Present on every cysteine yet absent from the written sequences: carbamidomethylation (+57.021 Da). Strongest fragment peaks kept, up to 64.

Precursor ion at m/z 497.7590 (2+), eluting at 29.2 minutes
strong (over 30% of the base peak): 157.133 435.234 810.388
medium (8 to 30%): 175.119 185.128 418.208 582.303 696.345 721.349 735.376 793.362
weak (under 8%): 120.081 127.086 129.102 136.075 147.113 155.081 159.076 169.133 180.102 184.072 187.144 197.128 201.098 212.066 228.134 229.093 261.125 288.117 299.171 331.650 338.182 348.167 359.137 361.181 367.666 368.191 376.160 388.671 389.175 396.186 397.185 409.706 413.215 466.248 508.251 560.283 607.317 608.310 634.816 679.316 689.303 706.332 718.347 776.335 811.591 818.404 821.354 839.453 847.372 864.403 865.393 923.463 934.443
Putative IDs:
1. AINNFPYR - firm
Modified residues: none
Chemical formula: C46H67N13O12
Monoisotopic mass: 993.5032 Da
Matched intensity: 77%
Bond coverage: 6 of 7
Organism: Rattus norvegicus
Precursor neutral mass: 993.503 Da
Marked peaks:
120.081: immonium F
136.075: immonium Y
157.133: a2
175.119: y1
185.128: b2
201.098: internal NN-CO
228.134: internal IN
229.093: internal NN
261.125: internal PY
299.171: b3
338.182: y2
376.160: internal NNF
396.186: b4-NH3
397.185: y6-NH3^2
413.215: b4
418.208: y3-NH3
435.234: y3
560.283: b5
582.303: y4
679.316: y5-NH3
696.345: y5
793.362: y6-NH3
810.388: y6

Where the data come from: This sample is of Rattus norvegicus origin. Decellularized scaffolds trypsin-digested; peptides separated on EASY-nLC 1000 nano-UHPLC, NSI ionization, analysed label-free (4D) on Orbitrap Exploris 480. Recorded for this sample: material: decellularized polycaprolactone fiber reinforced biotube. Digestion enzyme: trypsin. Acquired with HCD fragmentation.